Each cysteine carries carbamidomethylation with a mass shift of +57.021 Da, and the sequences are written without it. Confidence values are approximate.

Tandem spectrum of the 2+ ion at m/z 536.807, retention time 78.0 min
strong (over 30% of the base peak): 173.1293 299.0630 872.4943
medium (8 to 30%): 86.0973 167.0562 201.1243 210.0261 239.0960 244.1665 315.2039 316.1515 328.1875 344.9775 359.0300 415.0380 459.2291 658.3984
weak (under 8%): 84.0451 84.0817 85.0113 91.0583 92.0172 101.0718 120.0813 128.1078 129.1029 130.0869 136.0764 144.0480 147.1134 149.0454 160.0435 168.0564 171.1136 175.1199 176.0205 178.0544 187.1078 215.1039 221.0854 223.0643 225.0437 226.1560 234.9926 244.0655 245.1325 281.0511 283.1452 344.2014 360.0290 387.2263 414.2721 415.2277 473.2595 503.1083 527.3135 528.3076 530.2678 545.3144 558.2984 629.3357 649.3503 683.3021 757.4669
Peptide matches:
  TVDVLMVAPK, 50%
  TVDVIMVAPK, 50%
The sequence fits with Ile and with Leu.
Measured neutral mass: 1071.599 Da
What each peak is under the best match: 147.1134 (y1); 244.1665 (y2); 315.2039 (y3); 414.2721 (y4); 545.3144 (y5); 658.3984 (y6); 757.4669 (y7); 872.4943 (y8); 201.1243 (b2); 316.1515 (b3); 528.3076 (b5); 129.1029 (y1-H2O); 130.0869 (y1-NH3); 226.1560 (y2-H2O); 173.1293 (a2); 171.1136 (internal VA); 187.1078 (internal VD-CO); 215.1039 (internal VD); 245.1325 (internal LM); 328.1875 (internal DVL); 344.2014 (internal VLM); 459.2291 (internal DVLM); 84.0817 (Imm-K-NH3); 86.0973 (Imm-L/I)

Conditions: The digest was prepared with trypsin. Spectra were acquired on Q Exactive.